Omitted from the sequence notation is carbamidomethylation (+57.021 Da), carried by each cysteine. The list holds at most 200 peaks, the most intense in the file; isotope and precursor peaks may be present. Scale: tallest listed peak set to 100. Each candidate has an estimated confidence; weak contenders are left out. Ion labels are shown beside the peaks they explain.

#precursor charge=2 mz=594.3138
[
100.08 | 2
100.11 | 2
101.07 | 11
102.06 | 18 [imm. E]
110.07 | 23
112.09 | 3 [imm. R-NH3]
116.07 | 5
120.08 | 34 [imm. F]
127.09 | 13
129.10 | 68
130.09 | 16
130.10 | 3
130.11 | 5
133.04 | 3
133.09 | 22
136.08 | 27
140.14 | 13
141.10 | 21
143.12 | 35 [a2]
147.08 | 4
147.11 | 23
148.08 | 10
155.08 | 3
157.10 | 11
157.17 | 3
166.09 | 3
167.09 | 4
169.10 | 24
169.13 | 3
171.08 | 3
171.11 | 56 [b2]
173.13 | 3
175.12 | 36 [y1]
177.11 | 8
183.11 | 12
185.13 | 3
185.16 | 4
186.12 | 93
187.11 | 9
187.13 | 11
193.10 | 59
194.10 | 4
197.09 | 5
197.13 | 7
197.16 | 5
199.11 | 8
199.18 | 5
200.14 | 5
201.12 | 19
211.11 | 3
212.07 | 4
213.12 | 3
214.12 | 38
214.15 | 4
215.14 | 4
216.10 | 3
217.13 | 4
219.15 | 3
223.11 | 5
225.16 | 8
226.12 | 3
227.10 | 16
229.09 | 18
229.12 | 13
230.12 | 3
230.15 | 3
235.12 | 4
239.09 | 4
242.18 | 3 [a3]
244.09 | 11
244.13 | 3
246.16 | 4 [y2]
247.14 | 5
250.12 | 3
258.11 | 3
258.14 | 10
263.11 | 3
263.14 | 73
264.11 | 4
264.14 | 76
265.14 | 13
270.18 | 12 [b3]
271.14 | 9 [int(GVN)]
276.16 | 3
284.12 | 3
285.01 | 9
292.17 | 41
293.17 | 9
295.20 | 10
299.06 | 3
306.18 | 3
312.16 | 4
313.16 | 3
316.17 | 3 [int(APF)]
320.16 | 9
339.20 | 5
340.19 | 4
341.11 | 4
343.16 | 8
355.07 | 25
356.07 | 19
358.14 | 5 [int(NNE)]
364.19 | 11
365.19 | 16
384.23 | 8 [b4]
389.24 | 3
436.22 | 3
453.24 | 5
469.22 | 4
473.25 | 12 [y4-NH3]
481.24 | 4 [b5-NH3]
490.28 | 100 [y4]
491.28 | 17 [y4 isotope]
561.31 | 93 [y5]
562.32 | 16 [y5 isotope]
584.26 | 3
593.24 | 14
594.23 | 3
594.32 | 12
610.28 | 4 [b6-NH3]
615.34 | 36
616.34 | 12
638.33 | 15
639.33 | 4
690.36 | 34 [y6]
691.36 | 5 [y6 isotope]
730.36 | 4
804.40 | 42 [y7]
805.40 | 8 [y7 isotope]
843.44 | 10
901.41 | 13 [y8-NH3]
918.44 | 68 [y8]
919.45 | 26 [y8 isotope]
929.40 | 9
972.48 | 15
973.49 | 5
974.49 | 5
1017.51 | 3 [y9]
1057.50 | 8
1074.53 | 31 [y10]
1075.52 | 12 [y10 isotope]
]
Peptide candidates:
- IGVNNEAPFAR: 0.99
Modified residues: none
Explained intensity: 36%
Cleavages seen: 9 of 10
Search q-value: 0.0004
Source protein: Desmocollin-3 (DSC3, Q14574)
Taxon: Homo sapiens
Measured neutral mass: 1186.613 Da
Peptide ends: one end was not made by the enzyme

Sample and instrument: The sample was obtained from Homo sapiens. Experimental condition: material: skin stratum corneum (tape strip); clinical group: actinic keratosis lesion. Digestion of the proteins employed trypsin. Data were collected with HCD fragmentation on Q Exactive.